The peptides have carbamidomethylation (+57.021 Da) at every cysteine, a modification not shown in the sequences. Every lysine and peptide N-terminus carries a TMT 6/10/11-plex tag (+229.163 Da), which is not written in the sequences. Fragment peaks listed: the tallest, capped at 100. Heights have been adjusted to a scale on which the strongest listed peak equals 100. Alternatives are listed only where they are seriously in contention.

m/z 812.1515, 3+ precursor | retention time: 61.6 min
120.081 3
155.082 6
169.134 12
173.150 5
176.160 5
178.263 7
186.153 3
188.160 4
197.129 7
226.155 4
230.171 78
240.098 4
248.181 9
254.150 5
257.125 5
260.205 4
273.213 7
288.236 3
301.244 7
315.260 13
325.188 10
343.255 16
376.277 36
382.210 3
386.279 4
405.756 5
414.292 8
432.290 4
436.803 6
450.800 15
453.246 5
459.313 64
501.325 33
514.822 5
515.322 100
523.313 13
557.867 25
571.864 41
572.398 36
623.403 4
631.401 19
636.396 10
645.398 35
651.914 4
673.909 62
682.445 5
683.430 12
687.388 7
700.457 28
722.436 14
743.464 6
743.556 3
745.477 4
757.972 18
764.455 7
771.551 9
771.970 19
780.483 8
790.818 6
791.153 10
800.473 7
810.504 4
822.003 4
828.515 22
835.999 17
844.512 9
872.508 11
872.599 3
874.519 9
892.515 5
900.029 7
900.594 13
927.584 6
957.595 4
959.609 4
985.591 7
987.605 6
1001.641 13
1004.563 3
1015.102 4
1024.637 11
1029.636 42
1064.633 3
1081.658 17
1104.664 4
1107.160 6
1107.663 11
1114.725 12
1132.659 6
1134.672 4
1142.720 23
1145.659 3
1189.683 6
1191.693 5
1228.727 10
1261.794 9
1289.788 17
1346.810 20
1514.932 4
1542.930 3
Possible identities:
* IAKEEIFGPVQQIM(ox)K, 0.99
PTMs: oxidation on M14 | Elemental formula: C103[13C]12H191N22[15N]3O29S | Calculated mass: 2433.4274 Da | Bonds covered: 14 of 14
Peak assignments: 120.081 [F immonium]; 155.082 [internal GP]; 169.134 [internal PV-CO]; 197.129 [internal PV]; 230.171 [whole tag]; 254.150 [internal GPV]; 257.125 [internal QQ]; 315.260 [a1]; 325.188 [internal PVQ]; 343.255 [b1]; 376.277 [y1]; 382.210 [internal GPVQ]; 386.279 [b3++]; 414.292 [b2]; 450.800 [b4++]; 453.246 [internal PVQQ]; 459.313 [y2-CH4SO]; 515.322 [b5++]; 523.313 [y2]; 571.864 [b6++]; 572.398 [y3-CH4SO]; 636.396 [y3]; 645.398 [b7++]; 673.909 [b8++]; 687.388 [internal AKEE]; 700.457 [y4-CH4SO]; 722.436 [b9++]; 743.556 [a3]; 764.455 [y4]; 771.551 [b3]; 771.970 [b10++]; 790.818 [parent-CH4SO+++]; 791.153 [parent-CH4SO+++ isotope]; 828.515 [y5-CH4SO]; 835.999 [b11++]; 872.599 [a4]; 892.515 [y5]; 900.029 [b12++]; 900.594 [b4]; 927.584 [y6-CH4SO]; 1001.641 [a5]; 1024.637 [y7-CH4SO]; 1029.636 [b5]; 1081.658 [y8-CH4SO]; 1114.725 [a6]; 1142.720 [b6]; 1145.659 [y8]; 1228.727 [y9-CH4SO]; 1261.794 [a7]; 1289.788 [b7]; 1346.810 [b8]; 1514.932 [a10]; 1542.930 [b10]

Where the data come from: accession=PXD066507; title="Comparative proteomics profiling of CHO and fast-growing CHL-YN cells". The sample under study is from Cricetulus griseus. Enzyme used for proteolysis: trypsin. The instrument in this experiment was Orbitrap Fusion Lumos; ions were fragmented by HCD.